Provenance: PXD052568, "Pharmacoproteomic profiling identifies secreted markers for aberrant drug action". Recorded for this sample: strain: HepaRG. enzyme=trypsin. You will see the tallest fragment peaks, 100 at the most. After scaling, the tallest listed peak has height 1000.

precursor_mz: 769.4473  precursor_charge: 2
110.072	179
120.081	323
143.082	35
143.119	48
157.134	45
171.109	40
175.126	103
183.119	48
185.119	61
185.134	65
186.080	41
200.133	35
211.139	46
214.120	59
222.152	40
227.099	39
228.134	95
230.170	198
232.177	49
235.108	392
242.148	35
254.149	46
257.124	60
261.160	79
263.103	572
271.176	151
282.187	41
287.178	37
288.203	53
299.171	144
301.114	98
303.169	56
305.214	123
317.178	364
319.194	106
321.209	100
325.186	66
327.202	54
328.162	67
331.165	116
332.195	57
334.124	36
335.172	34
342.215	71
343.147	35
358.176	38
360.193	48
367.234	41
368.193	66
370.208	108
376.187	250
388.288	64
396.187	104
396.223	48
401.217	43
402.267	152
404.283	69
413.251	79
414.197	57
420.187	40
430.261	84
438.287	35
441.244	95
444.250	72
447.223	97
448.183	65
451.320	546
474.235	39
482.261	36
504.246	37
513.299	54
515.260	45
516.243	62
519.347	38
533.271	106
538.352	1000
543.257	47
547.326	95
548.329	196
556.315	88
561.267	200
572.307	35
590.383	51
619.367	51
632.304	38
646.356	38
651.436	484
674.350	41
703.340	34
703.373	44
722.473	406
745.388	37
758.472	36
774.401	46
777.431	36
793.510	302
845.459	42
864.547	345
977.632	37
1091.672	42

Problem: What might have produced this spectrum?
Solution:
* DFLAGGIAAAISK[+304.2071], 99%

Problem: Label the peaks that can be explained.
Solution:
538.352,y2
263.103,b2
451.320,y1
651.436,y3
722.473,y4
235.108,a2
864.547,y6
120.081,imm. F
793.510,y5
376.187,b3
561.267,b6
299.171,int(LAGG)
305.214,tag ion
533.271,a6
447.223,b4
228.134,int(GGI)
261.160,int(FL)
214.120,int(AAA)
332.195,int(FLA)
327.202,int(IAAA)
543.257,b6-H2O
1091.672,y9
674.350,b7
646.356,a7
358.176,b3-H2O
504.246,b5
745.388,b8
977.632,y7
143.082,int(AA)
242.148,int(LAG)

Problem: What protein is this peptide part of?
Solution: ADP/ATP translocase 3 (SLC25A6, P12236), residues 11 to 23.